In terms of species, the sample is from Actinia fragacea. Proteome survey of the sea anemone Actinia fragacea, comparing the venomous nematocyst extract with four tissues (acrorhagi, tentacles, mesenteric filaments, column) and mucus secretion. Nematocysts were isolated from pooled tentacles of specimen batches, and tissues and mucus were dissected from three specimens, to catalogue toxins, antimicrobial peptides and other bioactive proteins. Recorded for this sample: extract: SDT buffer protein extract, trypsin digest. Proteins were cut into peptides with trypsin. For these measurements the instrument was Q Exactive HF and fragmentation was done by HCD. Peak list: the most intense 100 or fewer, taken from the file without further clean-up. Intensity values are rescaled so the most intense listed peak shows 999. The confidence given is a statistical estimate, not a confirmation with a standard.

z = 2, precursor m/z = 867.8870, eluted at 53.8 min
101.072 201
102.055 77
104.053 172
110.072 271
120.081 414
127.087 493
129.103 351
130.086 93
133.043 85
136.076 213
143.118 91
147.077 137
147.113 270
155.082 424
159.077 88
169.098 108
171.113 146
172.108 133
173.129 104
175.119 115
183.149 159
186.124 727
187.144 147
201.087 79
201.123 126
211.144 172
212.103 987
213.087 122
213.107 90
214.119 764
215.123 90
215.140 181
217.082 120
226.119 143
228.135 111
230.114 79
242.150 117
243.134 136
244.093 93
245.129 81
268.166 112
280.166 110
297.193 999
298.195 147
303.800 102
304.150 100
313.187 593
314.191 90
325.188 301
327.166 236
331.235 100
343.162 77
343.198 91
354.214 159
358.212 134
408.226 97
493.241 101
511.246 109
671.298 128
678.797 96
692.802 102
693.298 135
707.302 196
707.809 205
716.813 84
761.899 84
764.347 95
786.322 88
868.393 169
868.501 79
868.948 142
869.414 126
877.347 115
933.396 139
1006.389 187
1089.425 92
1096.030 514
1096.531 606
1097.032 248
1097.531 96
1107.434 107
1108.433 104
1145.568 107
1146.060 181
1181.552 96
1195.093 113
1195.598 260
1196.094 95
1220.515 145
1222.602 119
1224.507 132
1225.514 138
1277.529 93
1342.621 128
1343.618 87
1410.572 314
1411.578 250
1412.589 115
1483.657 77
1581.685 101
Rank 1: GPGLGEYQFDHETLGD
ID confidence: very strong
Runners-up: none in contention
Mods: none; Chemical formula: C76H107N19O28; Explained intensity: 37%; Backbone bonds with an ion: 8 of 15; Peptide ends: one end was not made by the enzyme; Residues the ladder does not order: G1-P2, G5-E6, Y7-Q8, H11-T13, L14-D16
Labelled peaks: 304.150 -> y3; 671.298 -> y6; 786.322 -> y7; 933.396 -> y8; 1224.507 -> y10; 1410.572 -> y12; 155.082 -> b2; 212.103 -> b3; 325.188 -> b4; 511.246 -> b6; 493.241 -> b6-18; 707.302 -> b13-18(2+); 707.809 -> b13-17(2+); 764.347 -> b14-17(2+); 127.087 -> a2; 297.193 -> a4; 228.135 -> int(GLG); 268.166 -> int(PGL); 101.072 -> immonium Q; 102.055 -> immonium E; 110.072 -> immonium H; 120.081 -> immonium F; 136.076 -> immonium Y; 213.107 -> b3 13C; 298.195 -> a4 13C; 1225.514 -> y10 13C; 1411.578 -> y12 13C; 1412.589 -> y12 13C2